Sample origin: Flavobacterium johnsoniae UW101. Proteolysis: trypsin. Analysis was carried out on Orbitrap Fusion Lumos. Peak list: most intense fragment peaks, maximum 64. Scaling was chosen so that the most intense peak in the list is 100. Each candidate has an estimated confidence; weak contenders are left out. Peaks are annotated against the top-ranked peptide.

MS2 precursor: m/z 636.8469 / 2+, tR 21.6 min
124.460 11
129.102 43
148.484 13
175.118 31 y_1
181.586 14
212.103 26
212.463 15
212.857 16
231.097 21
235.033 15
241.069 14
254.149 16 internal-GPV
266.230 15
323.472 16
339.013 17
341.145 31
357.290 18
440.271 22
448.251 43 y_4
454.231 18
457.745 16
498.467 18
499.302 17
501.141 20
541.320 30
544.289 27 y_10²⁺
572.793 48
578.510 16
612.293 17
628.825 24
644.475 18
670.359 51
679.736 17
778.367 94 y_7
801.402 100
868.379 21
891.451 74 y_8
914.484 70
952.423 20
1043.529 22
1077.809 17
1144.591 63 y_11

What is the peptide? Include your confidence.
KGPVISQDATTR
How sure: confident, 99%
Alternative assignments: -
Likely co-fragmented peptide: GATELMETHKR (2+, m/z 636.82): y_3 440.271, y_4 541.320, y_5 670.359, y_6 801.402, y_7 914.484, y_8 1043.529